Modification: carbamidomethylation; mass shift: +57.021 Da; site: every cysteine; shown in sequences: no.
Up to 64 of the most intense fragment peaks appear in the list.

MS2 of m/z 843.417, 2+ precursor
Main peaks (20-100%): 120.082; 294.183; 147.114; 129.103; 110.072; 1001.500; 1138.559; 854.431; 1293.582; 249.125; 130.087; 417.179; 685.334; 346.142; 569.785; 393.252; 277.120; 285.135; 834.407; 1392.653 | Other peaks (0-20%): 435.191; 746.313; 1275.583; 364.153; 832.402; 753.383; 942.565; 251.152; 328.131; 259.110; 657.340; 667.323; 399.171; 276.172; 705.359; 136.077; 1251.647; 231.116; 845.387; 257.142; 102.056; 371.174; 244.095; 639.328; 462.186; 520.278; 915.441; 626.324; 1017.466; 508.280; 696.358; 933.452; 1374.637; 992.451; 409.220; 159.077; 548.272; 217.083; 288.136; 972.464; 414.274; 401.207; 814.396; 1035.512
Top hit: EFSALHFTGSTDVFK
Match probability: 99%
Also possible: none in contention
Molecular formula: C78H112N18O24; Intensity explained: 87%; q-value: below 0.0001; Source protein: Multifunctional fusion protein (PUT2, Q5AK46); Position in protein: 305-319; Observed mass: 1684.819 Da; Order not fixed by the main ion series: E1-F2, S10-T11
Matched peaks: a1 at 102.056; Imm-H at 110.072; Imm-F at 120.082; y1-H2O at 129.103; y1-NH3 at 130.087; y1 at 147.114; internal SA at 159.077; internal TD at 217.083; a2 at 249.125; internal LH at 251.152; internal HF-CO at 257.142; b2-H2O at 259.110; y2-H2O at 276.172; b2 at 277.120; internal HF at 285.135; y2 at 294.183; b3-H2O at 346.142; b3 at 364.153; y3 at 393.252; internal SALH at 409.220; b4-H2O at 417.179; b4 at 435.191; y4 at 508.280; a5 at 520.278; b5 at 548.272; y10^2 at 569.785; y11^2 at 626.324; a6 at 657.340; b6-H2O at 667.323; b6 at 685.334; y6 at 696.358; y13^2 at 705.359; y7 at 753.383; b7-H2O at 814.396; b7 at 832.402; p-H2O^2 at 834.407; y8 at 854.431; b8-H2O at 915.441; b8 at 933.452; b9-H2O at 972.464; y9 at 1001.500; y10 at 1138.559; y11 at 1251.647; b12-H2O at 1275.583; b12 at 1293.582; b13-H2O at 1374.637; b13 at 1392.653

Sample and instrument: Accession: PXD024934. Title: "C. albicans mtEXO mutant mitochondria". Sample origin: Candida albicans. Sample details: material: isolated mitochondria; extract: FASP trypsin digest. The proteins had been digested by trypsin. MS instrument: LTQ Orbitrap Elite | fragmentation: HCD.